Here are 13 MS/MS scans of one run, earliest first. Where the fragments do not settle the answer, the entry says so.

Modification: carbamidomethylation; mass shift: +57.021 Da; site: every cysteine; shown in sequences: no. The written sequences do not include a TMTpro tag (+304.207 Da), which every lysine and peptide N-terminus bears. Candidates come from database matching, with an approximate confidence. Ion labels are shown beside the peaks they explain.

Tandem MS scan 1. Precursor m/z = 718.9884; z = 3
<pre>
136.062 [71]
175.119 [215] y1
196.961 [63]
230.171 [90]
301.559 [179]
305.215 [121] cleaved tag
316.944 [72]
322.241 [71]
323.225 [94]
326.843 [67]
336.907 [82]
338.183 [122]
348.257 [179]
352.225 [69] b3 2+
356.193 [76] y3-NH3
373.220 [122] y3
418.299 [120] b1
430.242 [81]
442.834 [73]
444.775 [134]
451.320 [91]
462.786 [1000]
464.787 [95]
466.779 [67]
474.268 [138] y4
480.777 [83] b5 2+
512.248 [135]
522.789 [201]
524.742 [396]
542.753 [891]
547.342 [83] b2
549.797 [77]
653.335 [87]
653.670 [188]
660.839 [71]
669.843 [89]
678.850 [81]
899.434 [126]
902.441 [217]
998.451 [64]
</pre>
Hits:
1) IERQES[Phospho]S[Phospho]EQETPTR selected as M+1 | 0.75
2) IERQESS[Phospho]EQET[Phospho]PTR selected as M+1 | 0.05
3) IERQES[Phospho]SEQET[Phospho]PTR selected as M+1 | 0.05
Positional isomers that this scan does not fully resolve.

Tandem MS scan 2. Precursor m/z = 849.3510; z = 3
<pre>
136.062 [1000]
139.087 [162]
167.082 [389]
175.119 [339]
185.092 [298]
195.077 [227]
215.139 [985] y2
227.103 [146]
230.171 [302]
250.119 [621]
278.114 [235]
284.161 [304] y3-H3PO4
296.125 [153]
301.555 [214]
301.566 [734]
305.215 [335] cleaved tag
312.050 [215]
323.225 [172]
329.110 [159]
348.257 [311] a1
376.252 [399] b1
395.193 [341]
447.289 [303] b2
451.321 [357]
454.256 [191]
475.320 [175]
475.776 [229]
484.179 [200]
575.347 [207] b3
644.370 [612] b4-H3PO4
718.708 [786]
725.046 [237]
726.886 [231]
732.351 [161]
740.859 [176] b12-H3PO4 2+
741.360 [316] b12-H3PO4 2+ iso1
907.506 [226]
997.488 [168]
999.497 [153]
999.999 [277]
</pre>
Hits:
1) AAQS[Phospho]PQQHSSGDPTEEES[Phospho]PV selected as M+1 | 0.60

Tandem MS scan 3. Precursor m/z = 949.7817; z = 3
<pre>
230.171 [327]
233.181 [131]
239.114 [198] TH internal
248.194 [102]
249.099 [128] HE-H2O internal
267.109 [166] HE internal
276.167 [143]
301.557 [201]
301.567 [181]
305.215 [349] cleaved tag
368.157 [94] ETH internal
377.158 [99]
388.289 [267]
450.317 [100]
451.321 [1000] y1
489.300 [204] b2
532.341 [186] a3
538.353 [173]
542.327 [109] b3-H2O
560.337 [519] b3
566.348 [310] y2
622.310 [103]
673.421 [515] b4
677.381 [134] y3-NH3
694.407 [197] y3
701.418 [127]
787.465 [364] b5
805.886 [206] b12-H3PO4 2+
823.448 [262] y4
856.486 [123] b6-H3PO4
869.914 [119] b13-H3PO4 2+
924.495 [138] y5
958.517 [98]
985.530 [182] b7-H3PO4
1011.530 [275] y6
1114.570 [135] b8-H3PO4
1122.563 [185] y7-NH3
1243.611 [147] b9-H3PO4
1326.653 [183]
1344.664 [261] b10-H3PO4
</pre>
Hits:
1) PSALNS[Phospho]EEETHEQSTEQDK | 0.99

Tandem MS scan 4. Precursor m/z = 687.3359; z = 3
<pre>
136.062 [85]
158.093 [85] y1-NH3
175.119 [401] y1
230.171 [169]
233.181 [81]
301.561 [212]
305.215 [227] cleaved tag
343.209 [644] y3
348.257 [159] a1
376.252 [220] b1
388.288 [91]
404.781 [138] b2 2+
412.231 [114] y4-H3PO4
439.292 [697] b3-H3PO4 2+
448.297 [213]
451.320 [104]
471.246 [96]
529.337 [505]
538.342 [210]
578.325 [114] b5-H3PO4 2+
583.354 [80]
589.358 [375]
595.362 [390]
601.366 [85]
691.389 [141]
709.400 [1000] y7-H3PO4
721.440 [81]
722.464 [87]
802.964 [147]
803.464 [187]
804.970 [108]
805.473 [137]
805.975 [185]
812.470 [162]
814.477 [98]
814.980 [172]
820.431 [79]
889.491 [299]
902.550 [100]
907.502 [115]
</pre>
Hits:
1) AKS[Phospho]PT[Phospho]PSLS[Phospho]PAR | 0.90

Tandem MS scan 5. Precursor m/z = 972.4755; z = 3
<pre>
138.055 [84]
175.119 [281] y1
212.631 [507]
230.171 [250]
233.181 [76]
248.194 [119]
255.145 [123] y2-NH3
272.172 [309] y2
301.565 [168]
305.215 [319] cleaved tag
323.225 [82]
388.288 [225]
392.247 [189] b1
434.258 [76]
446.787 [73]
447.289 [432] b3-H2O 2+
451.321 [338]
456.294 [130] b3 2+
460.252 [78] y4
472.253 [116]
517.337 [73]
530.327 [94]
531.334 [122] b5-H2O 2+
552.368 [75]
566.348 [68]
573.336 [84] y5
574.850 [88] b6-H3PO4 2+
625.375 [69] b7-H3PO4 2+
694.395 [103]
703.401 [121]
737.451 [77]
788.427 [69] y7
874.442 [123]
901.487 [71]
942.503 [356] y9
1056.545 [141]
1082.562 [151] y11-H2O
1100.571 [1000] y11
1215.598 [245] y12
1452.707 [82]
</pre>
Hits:
1) SKSPAS[Phospho]TSS[Phospho]VN[Deamidated]GTPGSQLSTPR | 0.85

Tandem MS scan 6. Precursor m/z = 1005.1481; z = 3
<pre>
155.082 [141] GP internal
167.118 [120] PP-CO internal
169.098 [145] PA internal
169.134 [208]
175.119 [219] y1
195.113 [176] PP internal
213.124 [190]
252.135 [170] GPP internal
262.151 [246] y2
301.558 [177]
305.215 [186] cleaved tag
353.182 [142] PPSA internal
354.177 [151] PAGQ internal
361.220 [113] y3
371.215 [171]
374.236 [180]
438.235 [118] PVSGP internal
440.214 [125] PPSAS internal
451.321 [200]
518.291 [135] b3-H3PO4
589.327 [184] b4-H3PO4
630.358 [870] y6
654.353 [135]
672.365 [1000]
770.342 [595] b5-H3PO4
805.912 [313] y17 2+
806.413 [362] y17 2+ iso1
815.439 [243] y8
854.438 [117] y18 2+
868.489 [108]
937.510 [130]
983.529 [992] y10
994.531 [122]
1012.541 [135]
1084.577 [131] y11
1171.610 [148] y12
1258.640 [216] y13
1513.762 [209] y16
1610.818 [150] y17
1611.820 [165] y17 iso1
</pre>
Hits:
1) S[Phospho]SGAT[Phospho]PVSGPPPPSASSTPAGQPTAVSR selected as M+1 | 0.60
2) SS[Phospho]GAT[Phospho]PVSGPPPPSASSTPAGQPTAVSR selected as M+1 | 0.25
Positional isomers that this scan does not fully resolve.

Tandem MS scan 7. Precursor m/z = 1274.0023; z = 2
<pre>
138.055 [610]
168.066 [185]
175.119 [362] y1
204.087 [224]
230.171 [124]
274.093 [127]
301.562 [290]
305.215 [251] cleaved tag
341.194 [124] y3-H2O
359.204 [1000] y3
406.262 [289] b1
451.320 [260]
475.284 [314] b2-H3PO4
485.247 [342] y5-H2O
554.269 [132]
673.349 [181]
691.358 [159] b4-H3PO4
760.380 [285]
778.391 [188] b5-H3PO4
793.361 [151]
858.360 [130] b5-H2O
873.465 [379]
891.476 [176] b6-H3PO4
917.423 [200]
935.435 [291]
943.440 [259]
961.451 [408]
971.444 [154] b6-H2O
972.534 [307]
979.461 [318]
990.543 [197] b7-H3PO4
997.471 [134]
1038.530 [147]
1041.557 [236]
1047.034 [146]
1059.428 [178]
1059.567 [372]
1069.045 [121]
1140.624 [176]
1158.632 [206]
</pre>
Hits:
1) TS[Phospho]SESIVSVPAS[Phospho]S[Phospho]TS[Phospho]GSPSR | 0.15
2) TS[Phospho]SESIVSVPASS[Phospho]T[Phospho]S[Phospho]GSPSR | 0.10
3) TS[Phospho]SESIVSVPAS[Phospho]ST[Phospho]S[Phospho]GSPSR | 0.10
4) TS[Phospho]SESIVSVPAS[Phospho]S[Phospho]T[Phospho]SGSPSR | 0.10
Positional isomers that this scan does not fully resolve.

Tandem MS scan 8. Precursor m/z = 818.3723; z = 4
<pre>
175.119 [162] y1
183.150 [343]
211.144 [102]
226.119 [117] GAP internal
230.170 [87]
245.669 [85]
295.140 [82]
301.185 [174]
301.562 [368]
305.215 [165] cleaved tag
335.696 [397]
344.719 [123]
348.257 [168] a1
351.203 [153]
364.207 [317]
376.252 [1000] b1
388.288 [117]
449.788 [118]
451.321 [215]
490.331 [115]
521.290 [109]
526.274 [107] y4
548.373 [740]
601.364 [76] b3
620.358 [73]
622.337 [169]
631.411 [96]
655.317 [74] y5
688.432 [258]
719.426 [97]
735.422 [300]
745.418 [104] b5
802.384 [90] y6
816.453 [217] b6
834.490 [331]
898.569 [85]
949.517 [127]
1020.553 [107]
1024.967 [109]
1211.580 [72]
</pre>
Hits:
1) APQSGAPLPSSGNEQHS[Phospho]SAS[Phospho]IFEHVDR selected as M+1 | 0.10
2) APQSGAPLPSSGNEQHS[Phospho]S[Phospho]ASIFEHVDR selected as M+1 | 0.10
3) APQSGAPLPSSGNEQHSS[Phospho]AS[Phospho]IFEHVDR selected as M+1 | 0.10
4) APQSGAPLPS[Phospho]SGNEQHS[Phospho]SASIFEHVDR selected as M+1 | 0.10
Positional isomers that this scan does not fully resolve.

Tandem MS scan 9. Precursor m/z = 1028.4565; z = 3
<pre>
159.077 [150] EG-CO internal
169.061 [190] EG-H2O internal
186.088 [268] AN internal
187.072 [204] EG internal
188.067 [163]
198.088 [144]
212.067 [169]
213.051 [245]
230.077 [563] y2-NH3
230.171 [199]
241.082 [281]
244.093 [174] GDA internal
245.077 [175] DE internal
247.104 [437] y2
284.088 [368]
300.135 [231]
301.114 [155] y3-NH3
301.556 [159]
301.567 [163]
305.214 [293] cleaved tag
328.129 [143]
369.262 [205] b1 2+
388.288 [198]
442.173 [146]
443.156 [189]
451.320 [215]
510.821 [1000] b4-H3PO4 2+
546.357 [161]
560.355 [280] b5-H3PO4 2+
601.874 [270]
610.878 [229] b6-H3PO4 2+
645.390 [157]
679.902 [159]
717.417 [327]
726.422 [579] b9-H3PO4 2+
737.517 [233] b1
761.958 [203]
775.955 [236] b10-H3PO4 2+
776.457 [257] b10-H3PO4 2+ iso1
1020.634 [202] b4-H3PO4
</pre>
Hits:
1) KVS[Phospho]DVTSSGVQS[Phospho]FDEEEGDANN selected as M+1 | 0.90

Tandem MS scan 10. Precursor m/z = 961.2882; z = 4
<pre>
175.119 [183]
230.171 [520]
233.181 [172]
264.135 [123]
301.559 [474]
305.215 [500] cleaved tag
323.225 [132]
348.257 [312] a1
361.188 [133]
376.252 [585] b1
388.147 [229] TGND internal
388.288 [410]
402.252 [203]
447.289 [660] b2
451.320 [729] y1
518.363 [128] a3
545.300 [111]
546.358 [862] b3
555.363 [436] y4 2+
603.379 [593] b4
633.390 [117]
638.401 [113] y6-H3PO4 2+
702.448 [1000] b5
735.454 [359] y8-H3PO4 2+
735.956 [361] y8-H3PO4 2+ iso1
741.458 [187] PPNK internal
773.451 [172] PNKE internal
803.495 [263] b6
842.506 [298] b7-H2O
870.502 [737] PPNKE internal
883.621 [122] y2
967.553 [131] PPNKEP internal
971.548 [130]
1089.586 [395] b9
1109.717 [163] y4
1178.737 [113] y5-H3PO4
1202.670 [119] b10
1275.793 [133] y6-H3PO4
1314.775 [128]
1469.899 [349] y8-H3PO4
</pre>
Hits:
1) AAVGVTGNDITTPPNKEPPPS[Phospho]PEKK selected as M+1 | 0.99

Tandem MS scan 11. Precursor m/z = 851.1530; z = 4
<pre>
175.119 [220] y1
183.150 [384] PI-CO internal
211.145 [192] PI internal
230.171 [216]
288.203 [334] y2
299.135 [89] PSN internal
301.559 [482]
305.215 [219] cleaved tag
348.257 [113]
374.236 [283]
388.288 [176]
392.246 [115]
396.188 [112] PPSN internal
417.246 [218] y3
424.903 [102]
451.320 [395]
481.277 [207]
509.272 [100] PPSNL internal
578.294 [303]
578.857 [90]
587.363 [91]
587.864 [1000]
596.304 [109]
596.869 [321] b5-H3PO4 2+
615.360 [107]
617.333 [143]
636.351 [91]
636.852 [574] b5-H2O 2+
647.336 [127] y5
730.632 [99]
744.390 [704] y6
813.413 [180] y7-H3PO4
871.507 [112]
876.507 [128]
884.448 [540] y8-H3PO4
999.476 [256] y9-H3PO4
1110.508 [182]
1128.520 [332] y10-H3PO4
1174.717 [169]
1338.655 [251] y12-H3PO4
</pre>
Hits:
1) ERSKT[Phospho]PPSNLS[Phospho]PIEDAS[Phospho]PTEELR | 0.55
2) ERS[Phospho]KT[Phospho]PPSNLSPIEDAS[Phospho]PTEELR | 0.10
3) ERS[Phospho]KTPPSNLS[Phospho]PIEDAS[Phospho]PTEELR | 0.10
4) ERSKT[Phospho]PPS[Phospho]NLSPIEDAS[Phospho]PTEELR | 0.10
Positional isomers that this scan does not fully resolve.

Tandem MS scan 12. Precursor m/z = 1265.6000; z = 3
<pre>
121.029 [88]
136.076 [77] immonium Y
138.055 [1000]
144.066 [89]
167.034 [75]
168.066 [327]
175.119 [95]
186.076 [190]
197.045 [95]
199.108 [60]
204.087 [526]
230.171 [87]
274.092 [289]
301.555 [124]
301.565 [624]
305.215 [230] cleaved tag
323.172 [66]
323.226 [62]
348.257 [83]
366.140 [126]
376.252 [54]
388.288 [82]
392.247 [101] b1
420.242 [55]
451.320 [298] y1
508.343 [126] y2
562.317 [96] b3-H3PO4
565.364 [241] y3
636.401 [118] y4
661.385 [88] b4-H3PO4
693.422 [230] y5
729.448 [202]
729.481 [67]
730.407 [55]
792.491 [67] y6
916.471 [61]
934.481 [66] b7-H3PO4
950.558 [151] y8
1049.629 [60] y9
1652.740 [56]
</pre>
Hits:
1) STS[Phospho]VSGEIYTLEHNDGSQS[Phospho]DTAVGTVGAGGK selected as M+2 | 0.10
2) STS[Phospho]VSGEIYTLEHNDGS[Phospho]QSDTAVGTVGAGGK selected as M+2 | 0.10
3) STS[Phospho]VSGEIYTLEHNDGSQSDT[Phospho]AVGTVGAGGK selected as M+2 | 0.10
4) ST[Phospho]SVSGEIYTLEHNDGSQS[Phospho]DTAVGTVGAGGK selected as M+2 | 0.05
Positional isomers that this scan does not fully resolve.

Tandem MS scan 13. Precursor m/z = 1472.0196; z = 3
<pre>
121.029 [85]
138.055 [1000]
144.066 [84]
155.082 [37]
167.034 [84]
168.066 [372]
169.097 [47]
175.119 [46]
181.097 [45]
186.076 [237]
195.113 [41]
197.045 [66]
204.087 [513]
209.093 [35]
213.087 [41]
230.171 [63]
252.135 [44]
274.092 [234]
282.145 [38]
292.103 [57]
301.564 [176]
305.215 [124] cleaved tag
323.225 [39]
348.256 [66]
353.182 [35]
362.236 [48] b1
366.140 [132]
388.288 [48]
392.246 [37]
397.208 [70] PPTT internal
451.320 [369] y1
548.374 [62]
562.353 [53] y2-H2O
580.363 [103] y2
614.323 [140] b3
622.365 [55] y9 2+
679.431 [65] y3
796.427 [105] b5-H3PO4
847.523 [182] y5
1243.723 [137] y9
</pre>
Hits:
1) GHDLS[Phospho]PLASDILTNTS[Phospho]GSMDEGDDYLPPTTPAVEK selected as M+2 | 0.10
2) GHDLS[Phospho]PLASDILTNTSGS[Phospho]MDEGDDYLPPTTPAVEK selected as M+2 | 0.10
3) GHDLS[Phospho]PLASDILTNT[Phospho]SGSMDEGDDYLPPTTPAVEK selected as M+2 | 0.05
4) GHDLS[Phospho]PLAS[Phospho]DILTNTSGSMDEGDDYLPPTTPAVEK selected as M+2 | 0.05
Positional isomers that this scan does not fully resolve.

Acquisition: organism=Mus musculus. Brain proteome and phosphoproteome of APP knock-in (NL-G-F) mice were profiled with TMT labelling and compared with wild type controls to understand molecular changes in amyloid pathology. Experimental condition: material: brain. Proteolytic enzyme: trypsin. Mass spectrometer Q Exactive HF, fragmentation HCD.